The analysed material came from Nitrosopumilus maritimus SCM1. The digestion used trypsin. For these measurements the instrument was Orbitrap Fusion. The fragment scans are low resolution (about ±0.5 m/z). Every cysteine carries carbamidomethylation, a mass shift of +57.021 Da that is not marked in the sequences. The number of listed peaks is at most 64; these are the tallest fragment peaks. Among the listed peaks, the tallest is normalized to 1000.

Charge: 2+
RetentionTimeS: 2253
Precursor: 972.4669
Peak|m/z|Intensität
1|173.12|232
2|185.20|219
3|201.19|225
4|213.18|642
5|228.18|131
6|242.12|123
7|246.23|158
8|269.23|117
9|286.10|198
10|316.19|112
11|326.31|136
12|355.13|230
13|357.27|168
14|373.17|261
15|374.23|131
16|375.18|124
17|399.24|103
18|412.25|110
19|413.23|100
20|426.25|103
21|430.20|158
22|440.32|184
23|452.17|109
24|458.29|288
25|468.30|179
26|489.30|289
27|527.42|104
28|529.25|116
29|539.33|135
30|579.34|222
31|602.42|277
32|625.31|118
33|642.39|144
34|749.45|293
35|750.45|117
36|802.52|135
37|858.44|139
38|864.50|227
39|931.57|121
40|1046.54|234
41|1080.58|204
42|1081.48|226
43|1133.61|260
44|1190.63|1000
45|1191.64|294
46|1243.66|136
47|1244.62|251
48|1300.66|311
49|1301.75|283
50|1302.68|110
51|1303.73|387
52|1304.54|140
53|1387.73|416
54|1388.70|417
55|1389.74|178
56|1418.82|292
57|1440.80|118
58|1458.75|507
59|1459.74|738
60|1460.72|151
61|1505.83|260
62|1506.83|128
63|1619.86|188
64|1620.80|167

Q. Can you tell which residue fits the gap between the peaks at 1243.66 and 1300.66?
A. gap=57.00; residue=glycine (G); residue mass=57.02

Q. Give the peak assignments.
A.
ion	m/z
y_14	1458.75
y_13+i	1388.70
y_13	1387.73
y_12	1300.66
y_7	749.45
a_5	458.29
y_12+i	1301.75
b_4	373.17
a_2	173.12
b_4-H2O	355.13
y_8 or b_9	864.50
b_2	201.19
y_5	579.34
y_10 or b_11	1080.58
b_5-H2O	468.30
y_3-H2O	357.27
y_2	246.23
y_11	1243.66
b_6-H2O	539.33
y_2-H2O	228.18
y_7+i	750.45
b_3	316.19

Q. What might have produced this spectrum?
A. SIDGIASGYTDDGLGFEVK [very high, 99%]

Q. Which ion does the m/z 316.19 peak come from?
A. The peak at m/z 316.19 comes from b_3, that is, the first 3 residues (SID), charge 1+.

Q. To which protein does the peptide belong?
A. Blue (type 1) copper domain-containing protein (Nmar_0918, A9A2A3), residues 141 to 159.

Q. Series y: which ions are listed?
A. y2, y5, y7, y11, y12, y13 and y14.

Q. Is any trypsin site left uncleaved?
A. Zero.